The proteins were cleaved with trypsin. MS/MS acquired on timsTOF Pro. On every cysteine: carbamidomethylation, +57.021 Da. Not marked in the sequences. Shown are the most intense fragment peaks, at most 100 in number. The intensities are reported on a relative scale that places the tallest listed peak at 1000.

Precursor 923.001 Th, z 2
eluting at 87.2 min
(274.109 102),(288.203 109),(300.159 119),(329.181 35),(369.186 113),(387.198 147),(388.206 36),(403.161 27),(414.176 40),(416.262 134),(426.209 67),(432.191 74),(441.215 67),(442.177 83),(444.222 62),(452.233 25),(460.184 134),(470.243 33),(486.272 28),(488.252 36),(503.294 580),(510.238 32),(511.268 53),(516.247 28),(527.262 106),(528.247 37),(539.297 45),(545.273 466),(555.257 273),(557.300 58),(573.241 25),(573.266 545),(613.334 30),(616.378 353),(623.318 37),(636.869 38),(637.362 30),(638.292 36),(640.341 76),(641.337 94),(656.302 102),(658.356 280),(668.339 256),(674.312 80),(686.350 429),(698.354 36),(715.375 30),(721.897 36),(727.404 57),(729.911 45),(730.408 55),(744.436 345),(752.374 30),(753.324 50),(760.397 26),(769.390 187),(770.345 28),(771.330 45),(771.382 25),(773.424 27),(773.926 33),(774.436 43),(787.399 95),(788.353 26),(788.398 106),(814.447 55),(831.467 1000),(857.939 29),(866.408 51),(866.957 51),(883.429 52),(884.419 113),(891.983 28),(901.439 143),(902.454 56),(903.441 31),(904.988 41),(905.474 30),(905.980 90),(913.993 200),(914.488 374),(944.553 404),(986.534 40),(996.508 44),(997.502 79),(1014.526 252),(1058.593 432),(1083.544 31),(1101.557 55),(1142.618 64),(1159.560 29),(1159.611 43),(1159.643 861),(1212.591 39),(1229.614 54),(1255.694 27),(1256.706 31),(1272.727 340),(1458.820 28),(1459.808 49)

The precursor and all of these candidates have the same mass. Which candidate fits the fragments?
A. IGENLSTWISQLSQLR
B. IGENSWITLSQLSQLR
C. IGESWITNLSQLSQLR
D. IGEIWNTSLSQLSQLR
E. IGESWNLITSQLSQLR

Candidate C. Matched b and y ions stand at 14 for A, 13 for B, 22 for C, 13 for D and 16 for E.

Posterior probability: 99%
Ion assignments:
288.20: y2
416.26: y3
503.29: y4
616.38: y5
744.44: y6
831.47: y7
944.55: y8
1058.59: y9
1159.64: y10
1272.73: y11
636.87: y11^2+
1458.82: y12
729.91: y12^2+
773.42: y13^2+
300.16: b3
573.27: b5
686.35: b6
787.40: b7
901.44: b8
1014.53: b9
1101.56: b10
1229.61: b11
486.27: y4-NH3
727.40: y6-NH3
814.45: y7-NH3
1142.62: y10-NH3
1255.69: y11-NH3
857.94: y15-NH3^2+
555.26: b5-H2O
668.34: b6-H2O
769.39: b7-H2O
883.43: b8-H2O
884.42: b8-NH3
996.51: b9-H2O
997.50: b9-NH3
1083.54: b10-H2O
1212.59: b11-NH3
545.27: a5
658.36: a6
986.53: a9
913.99: prec-H2O^2+
914.49: prec-NH3^2+
329.18: int. ITN
403.16: int. ESW
460.18: int. GESW
488.25: int. SWIT
516.25: int. ESWI
730.41: y12^2+ M+1
773.93: y13^2+ M+1
1256.71: y11-NH3 M+1